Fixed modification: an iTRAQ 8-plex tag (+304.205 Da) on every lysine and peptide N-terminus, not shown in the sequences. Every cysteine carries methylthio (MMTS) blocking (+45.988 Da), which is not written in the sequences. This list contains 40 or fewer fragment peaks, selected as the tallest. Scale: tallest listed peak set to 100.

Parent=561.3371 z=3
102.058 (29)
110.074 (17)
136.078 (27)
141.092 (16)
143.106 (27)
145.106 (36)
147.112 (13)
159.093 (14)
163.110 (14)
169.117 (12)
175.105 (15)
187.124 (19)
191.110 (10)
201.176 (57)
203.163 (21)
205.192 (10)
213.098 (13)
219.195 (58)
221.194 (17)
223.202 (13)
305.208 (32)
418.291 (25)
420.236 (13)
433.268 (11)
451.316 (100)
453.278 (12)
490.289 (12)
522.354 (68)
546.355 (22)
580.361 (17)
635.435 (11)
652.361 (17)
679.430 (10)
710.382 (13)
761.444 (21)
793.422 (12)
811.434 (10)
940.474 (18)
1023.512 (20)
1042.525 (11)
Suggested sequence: IQSQIEVEK
Confidence: 98%
PTMs: only the fixed ones | Monoisotopic mass: 1680.9872 Da | Share of listed intensity explained: 22% | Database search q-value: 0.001 | Protein: cysteine--tRNA ligase (Lalb_Chr21g0308811, A0A6A4NS80) | Observed mass: 1680.989 Da
Fragment assignments:
418.291,b1
451.316,y1
546.355,b2
580.361,y2
679.430,y3
761.444,b4

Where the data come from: The study covers Lupinus albus and Lupinus mutabilis. The proteins underwent trypsin digestion. The mass spectrometer used for acquisition was Q Exactive.